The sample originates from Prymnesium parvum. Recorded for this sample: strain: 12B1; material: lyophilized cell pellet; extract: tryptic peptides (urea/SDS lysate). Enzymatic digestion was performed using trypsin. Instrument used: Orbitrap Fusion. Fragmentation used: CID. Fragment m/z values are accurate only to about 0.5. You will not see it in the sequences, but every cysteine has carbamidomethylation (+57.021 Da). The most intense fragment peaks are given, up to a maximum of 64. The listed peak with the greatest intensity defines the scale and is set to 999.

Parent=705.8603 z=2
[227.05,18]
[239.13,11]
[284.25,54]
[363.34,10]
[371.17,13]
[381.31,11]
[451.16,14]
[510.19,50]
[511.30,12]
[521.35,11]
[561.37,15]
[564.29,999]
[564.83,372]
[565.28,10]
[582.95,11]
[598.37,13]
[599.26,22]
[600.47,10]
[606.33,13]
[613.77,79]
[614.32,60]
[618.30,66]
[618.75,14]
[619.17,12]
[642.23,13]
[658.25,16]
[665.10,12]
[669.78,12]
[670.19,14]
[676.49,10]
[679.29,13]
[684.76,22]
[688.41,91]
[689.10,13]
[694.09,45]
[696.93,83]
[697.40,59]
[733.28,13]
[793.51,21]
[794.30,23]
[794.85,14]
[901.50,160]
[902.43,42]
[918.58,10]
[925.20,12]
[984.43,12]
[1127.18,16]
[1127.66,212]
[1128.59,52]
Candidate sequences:
  ALVPEPADPSATSR - firm
Calculated monoisotopic mass: 1409.7151 Da
Precursor error: -6.4 ppm
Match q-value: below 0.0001
Protein's organism: Prymnesium parvum
Residues the ladder does not order: A1-L2, P4-E5, P6-D8, P9-R14
Peak labels:
b3: 284.25
b5: 510.19
b5 iso1: 511.30
y11^2: 564.29
y12^2: 613.77
y6: 618.30
p-18^2: 696.93
b8: 793.51
y9: 901.50
y9 iso1: 902.43
y11: 1127.66
y11 iso1: 1128.59